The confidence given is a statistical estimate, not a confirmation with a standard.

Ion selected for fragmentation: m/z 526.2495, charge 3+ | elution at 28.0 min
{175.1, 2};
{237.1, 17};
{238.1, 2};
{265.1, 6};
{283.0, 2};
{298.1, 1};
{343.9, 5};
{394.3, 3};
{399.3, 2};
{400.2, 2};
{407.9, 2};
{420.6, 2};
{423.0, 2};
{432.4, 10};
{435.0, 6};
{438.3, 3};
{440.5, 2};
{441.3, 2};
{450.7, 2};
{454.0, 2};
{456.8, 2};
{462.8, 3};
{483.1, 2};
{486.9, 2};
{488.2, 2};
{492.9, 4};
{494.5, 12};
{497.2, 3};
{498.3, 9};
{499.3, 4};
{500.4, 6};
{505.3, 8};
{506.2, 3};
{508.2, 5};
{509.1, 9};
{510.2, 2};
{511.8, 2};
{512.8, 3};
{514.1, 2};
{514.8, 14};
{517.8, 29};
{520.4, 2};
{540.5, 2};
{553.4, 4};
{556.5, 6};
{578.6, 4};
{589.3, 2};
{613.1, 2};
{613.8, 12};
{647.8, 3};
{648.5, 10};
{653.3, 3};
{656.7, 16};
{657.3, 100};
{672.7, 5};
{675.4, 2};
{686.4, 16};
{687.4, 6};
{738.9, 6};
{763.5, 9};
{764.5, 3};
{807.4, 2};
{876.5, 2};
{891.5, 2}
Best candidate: TYSNSLNHYHGQR
Certainty: firm, 99%
Calculated mass: 1575.7179 Da; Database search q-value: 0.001; Neutral mass: 1575.727 Da; Order not fixed by the main ion series: T1-Y2, L6-Y9, H10-R13
Ions assigned:
237.1: a2+
265.1: b2+
497.2: y4+
512.8: y8++
553.4: b5+
556.5: y9++
613.8: y10++
657.3: y11++

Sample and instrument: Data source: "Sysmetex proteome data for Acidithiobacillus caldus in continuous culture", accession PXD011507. The sample material stems from Acidithiobacillus caldus. For digestion, trypsin was used. The mass spectrometer used was LTQ Orbitrap Elite, with CID as the fragmentation method. Fragment tolerance: 0.5 m/z.